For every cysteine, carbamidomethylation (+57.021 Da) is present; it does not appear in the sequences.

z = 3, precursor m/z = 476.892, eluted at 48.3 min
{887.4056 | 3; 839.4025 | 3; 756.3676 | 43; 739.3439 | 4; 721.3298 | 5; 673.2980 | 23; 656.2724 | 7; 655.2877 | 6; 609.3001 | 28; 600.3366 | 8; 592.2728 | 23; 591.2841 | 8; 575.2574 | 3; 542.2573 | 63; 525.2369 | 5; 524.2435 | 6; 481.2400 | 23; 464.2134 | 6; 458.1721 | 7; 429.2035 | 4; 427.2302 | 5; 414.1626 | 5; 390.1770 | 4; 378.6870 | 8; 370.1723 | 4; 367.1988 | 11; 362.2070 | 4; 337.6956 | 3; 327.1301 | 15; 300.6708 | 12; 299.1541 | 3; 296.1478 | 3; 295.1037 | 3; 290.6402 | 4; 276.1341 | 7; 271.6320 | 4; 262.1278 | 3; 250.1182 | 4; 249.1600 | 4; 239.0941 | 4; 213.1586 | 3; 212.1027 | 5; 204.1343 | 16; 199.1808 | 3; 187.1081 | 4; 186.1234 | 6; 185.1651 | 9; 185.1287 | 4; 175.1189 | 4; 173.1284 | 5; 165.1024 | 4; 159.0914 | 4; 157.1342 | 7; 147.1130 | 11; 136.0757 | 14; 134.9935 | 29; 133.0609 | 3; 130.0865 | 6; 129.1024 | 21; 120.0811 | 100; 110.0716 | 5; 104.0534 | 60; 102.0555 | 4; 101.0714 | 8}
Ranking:
1. KSPNDMFQNYGK	99%
Modifications: none; Intensity explained: 77%
Identified fragments: 120.0811 (imm F); 542.2573 (b(5)); 104.0534 (imm M); 756.3676 (y(6)); 609.3001 (y(5)); 592.2728 (y(5)-NH3); 673.2980 (b(6)); 481.2400 (y(4)); 129.1024 (y(1)-H2O); 204.1343 (y(2)); 327.1301 (int. PND); 136.0757 (imm Y); 367.1988 (y(3)); 147.1130 (y(1)); 378.6870 (y(6)^2); 101.0714 (imm Q); 656.2724 (b(6)-NH3); 276.1341 (int. FQ); 458.1721 (int. PNDM); 130.0865 (y(1)-NH3); 655.2877 (b(6)-H2O); 524.2435 (b(5)-H2O); 464.2134 (y(4)-NH3); 186.1234 (y(2)-H2O); 414.1626 (int. SPND); 427.2302 (b(4)); 212.1027 (int. PN); 187.1081 (y(2)-NH3); 271.6320 (b(5)^2); 739.3439 (y(6)-NH3); 390.1770 (int. FQN); 370.1723 (y(6)-NH3^2); 887.4056 (y(7))

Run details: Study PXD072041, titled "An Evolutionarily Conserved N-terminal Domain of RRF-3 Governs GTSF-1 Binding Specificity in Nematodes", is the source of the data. The study covers Caenorhabditis briggsae and Pristionchus pacificus. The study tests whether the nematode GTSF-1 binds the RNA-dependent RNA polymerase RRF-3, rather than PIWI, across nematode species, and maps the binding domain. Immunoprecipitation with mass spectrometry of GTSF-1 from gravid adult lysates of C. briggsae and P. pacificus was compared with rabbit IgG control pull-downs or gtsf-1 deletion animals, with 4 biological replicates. Sample details: material: whole animals (gravid adults); genotype: wild type; treatment: IgG control (rabbit IgG); time: adult; extract: immunoprecipitation. The digestion used trypsin. Precursors were fragmented using HCD; instrument: Q Exactive Plus.